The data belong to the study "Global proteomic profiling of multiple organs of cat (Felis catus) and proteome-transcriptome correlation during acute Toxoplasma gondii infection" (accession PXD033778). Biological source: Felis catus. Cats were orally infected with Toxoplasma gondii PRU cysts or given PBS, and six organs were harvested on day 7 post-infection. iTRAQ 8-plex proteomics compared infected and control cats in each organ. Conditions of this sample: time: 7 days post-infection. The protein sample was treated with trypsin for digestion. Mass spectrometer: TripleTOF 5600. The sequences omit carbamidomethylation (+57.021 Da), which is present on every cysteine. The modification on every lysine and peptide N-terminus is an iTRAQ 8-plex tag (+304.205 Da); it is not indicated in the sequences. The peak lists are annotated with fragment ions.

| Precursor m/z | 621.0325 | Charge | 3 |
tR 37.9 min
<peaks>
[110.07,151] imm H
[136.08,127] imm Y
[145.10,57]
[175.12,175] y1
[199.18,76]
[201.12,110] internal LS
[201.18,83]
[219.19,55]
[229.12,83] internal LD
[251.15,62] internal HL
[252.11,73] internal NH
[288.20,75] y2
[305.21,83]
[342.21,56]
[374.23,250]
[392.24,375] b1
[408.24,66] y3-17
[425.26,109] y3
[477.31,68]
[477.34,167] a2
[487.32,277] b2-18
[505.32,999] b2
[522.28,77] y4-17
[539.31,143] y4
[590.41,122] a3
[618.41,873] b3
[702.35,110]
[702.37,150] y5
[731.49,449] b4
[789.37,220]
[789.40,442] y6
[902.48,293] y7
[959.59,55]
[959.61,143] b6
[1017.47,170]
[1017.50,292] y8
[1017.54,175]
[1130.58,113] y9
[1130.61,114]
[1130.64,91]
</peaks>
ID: SLILLDLSYNHLR
Estimated confidence: secure, 99%
Competing matches: none
Modifications: only the fixed ones
Theoretical neutral mass: 1860.0776 Da
Precursor error: -1.0 ppm
Cleavages seen: 12 of 12
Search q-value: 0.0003
From protein: Fibromodulin (FMOD, A0ABI7XST2)
Position in protein: 224-236
Neutral mass: 1860.076 Da
Stretches of unproven order: none